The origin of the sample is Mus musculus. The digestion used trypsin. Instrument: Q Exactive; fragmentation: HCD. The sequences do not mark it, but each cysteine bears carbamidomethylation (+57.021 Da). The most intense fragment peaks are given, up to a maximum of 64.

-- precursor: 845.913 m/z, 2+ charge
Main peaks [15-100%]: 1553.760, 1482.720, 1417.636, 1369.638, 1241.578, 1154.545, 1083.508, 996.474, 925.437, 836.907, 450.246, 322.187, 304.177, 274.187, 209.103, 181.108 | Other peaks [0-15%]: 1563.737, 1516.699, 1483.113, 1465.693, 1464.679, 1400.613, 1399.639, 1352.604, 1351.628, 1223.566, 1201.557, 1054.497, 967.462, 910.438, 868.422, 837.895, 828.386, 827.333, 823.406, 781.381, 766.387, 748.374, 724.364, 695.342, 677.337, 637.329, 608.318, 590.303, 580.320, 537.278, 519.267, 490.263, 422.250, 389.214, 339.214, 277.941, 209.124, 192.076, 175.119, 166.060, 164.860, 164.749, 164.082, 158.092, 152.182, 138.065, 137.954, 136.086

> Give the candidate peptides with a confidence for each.
HALQSASAGSGSFTDVR
Confidence: very high
Alternative assignments: none found

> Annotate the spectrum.
y1-NH3 (158.092) | y1 (175.119) | a2 (181.108) | b2 (209.103) | y2 (274.187) | b3-H2O (304.177) | b3 (322.187) | y3 (389.214) | a4 (422.250) | b4 (450.246) | y4 (490.263) | b5-H2O (519.267) | b5 (537.278) | a6 (580.320) | b6-H2O (590.303) | b6 (608.318) | y5 (637.329) | b7-H2O (677.337) | b7 (695.342) | y6 (724.364) | b8-H2O (748.374) | b8 (766.387) | y7 (781.381) | b9 (823.406) | precursor-H2O²⁺ (836.907) | y8 (868.422) | b10 (910.438) | y9 (925.437) | b11 (967.462) | y10 (996.474) | b12 (1054.497) | y11 (1083.508) | y12 (1154.545) | b13 (1201.557) | y13-H2O (1223.566) | y13 (1241.578) | y14-H2O (1351.628) | y14-NH3 (1352.604) | y14 (1369.638) | b15-NH3 (1400.613) | b15 (1417.636) | y15-NH3 (1465.693) | y15 (1482.720) | b16 (1516.699) | y16 (1553.760)

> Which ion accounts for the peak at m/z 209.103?
The signal at m/z 209.103 is annotated b2: the first 2 residues (HA), charge 1+.

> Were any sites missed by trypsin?
Missed sites: 0.

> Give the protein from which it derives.
Fibronectin (Fn1, P11276), residues 274 to 290.